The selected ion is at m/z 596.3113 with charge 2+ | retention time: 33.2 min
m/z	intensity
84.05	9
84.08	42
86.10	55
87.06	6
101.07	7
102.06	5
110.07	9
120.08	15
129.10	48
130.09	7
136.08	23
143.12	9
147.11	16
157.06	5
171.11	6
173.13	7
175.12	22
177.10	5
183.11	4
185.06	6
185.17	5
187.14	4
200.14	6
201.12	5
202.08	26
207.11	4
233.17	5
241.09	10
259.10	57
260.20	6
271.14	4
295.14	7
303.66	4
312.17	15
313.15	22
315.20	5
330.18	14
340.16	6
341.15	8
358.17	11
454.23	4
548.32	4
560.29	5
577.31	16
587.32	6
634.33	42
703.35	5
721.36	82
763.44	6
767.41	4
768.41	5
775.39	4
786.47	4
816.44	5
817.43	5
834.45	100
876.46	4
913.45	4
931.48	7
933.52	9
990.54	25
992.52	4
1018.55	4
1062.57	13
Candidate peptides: {"SNGVLSGPSFAR": "almost certain, 99%"}
Monoisotopic mass: 1190.6044 Da; Error: +3.1 ppm; Share of listed intensity explained: 61%; Bond coverage: 7 of 11; Residues the ladder does not order: S1-N2, P8-A11
Fragment matches: 86.10 [imm L/I], 87.06 [imm N], 120.08 [imm F], 173.13 [LS-CO internal], 175.12 [y1], 183.11 [LS-H2O internal], 185.06 [b2-NH3], 201.12 [LS internal], 202.08 [b2], 241.09 [b3-H2O], 259.10 [b3], 271.14 [NGV internal], 330.18 [a4], 340.16 [b4-H2O], 341.15 [b4-NH3], 358.17 [b4], 454.23 [b5-NH3], 577.31 [y5], 634.33 [y6], 703.35 [y7-H2O], 721.36 [y7], 816.44 [y8-H2O], 817.43 [y8-NH3], 834.45 [y8], 933.52 [y9], 990.54 [y10]

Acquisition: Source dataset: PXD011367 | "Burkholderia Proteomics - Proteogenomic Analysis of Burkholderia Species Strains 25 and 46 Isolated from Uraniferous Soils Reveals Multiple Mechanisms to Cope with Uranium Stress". Organism(s): Burkholderia sp. H5.7(2011). Sample conditions: strain: SRS-46; genome: SAMN08567954; material: cells; treatment: uranyl nitrate; dose: 1000 µM uranium; time: 1 day; medium: 4 M medium with 0.04% yeast extract. The enzyme used for digestion was trypsin. Instrument used: Q Exactive.